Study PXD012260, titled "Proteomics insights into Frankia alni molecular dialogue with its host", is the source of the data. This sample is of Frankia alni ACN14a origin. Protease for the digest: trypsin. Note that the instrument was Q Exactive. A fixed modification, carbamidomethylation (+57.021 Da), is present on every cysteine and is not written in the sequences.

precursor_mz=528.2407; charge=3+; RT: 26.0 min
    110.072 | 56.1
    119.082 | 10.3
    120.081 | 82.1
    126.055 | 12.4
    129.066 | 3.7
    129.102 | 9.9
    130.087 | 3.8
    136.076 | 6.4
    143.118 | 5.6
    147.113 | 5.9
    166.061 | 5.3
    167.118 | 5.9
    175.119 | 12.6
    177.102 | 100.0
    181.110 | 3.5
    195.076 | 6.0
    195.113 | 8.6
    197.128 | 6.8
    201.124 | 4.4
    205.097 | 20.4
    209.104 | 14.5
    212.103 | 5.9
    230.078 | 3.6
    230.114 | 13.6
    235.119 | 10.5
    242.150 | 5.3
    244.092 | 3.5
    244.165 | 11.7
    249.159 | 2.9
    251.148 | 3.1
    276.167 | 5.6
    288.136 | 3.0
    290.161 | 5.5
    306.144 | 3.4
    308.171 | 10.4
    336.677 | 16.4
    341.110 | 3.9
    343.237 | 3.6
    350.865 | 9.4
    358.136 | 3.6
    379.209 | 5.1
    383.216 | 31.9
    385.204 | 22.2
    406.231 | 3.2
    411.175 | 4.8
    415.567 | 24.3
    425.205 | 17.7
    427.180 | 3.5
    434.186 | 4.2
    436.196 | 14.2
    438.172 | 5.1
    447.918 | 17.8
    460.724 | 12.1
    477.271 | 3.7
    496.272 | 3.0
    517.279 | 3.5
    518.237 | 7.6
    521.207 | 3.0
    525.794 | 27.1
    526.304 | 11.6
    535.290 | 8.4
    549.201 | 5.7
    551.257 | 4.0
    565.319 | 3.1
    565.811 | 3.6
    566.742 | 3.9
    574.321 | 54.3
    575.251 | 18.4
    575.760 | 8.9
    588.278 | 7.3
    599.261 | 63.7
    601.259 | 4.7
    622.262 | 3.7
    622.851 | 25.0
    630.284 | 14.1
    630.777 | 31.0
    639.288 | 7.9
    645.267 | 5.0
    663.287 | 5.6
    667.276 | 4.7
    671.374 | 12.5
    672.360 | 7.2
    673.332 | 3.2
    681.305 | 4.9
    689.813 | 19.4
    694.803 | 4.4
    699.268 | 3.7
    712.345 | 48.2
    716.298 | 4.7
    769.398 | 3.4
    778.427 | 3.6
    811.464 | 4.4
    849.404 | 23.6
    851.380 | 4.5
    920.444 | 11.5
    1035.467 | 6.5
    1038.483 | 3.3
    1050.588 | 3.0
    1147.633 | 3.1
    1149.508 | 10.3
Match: GFTQNDAHIYCTR
Confidence in the match: very high
PTMs: only the fixed ones; Molecular formula: C67H99N21O22S; Theoretical neutral mass: 1581.6994 Da; Precursor mass error: +0.5 ppm; Share of listed intensity explained: 54%; Backbone bonds with an ion: 11 of 12; Taxon: Frankia alni; Residues the ladder does not order: G1-F2
Peak assignments:
- immonium H, 110.072
- immonium F, 120.081
- immonium Y, 136.076
- y(1), 175.119
- a(2), 177.102
- int(AH-CO), 181.110
- b(2), 205.097
- int(AH), 209.104
- int(TQ-H2O), 212.103
- int(ND), 230.078
- int(TQ), 230.114
- int(HI), 251.148
- y(2), 276.167
- b(3)-H2O, 288.136
- b(3), 306.144
- int(QND), 358.136
- y(6)++, 425.205
- b(8)-H2O++, 427.180
- y(3), 436.196
- int(NDAH), 438.172
- y(7)++, 460.724
- y(8)++, 518.237
- y(9)-NH3++, 566.742
- y(4), 599.261
- y(10)-H2O++, 630.284
- y(10)-NH3++, 630.777
- y(10)++, 639.288
- b(6)-H2O, 645.267
- y(11)-NH3++, 681.305
- y(11)++, 689.813
- y(5), 712.345
- b(7)-H2O, 716.298
- y(6), 849.404
- y(7), 920.444
- y(8), 1035.467
- y(9), 1149.508